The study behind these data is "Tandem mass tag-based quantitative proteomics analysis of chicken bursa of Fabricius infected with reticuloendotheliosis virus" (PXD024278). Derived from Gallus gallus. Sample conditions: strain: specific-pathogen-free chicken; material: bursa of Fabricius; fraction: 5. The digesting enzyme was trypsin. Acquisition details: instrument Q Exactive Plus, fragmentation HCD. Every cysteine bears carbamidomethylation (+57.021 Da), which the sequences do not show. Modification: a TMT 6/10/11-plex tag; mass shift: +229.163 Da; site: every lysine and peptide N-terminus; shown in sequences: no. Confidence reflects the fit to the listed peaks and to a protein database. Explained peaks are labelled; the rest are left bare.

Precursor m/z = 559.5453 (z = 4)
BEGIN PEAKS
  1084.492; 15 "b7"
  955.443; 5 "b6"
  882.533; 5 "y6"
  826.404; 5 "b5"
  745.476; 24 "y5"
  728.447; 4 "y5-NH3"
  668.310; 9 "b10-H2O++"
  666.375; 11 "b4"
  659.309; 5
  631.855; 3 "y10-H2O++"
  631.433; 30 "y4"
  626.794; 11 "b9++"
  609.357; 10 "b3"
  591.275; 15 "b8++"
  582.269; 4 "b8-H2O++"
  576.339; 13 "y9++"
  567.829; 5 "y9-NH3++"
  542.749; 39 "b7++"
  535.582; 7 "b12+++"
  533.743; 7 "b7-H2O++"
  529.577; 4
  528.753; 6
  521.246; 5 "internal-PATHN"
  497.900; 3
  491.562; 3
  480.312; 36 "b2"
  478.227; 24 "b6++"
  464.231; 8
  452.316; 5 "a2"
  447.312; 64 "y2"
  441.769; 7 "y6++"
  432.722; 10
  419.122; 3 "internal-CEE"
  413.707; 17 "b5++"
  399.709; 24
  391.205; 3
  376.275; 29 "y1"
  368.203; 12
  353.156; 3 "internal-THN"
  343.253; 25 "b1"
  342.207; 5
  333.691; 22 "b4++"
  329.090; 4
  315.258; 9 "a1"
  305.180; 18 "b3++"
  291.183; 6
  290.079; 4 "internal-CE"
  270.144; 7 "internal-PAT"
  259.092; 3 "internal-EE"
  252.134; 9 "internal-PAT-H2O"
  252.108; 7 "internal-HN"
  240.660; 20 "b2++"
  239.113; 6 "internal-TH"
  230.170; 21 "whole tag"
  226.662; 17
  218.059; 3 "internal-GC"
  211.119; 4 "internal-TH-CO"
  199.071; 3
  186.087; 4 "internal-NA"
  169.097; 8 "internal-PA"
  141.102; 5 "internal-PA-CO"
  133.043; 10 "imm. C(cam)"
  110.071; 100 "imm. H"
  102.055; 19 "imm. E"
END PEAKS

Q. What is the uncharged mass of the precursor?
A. Applying (m/z − 1.00728) × 4 yields 2234.152 Da.

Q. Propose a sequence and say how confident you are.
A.
- IHEGCEEPATHNALAK: high, 99%

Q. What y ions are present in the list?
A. y1, y2, y4, y5, y6 and y9.

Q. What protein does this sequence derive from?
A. Clathrin heavy chain (CLTCL1, A0A8V1A986), residues 866 to 881 (not unique: other genes encoding it, 2).

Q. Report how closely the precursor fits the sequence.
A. The theoretical m/z is 559.5453, which gives an error of +0.1 ppm.

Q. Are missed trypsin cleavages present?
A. No missed cleavages.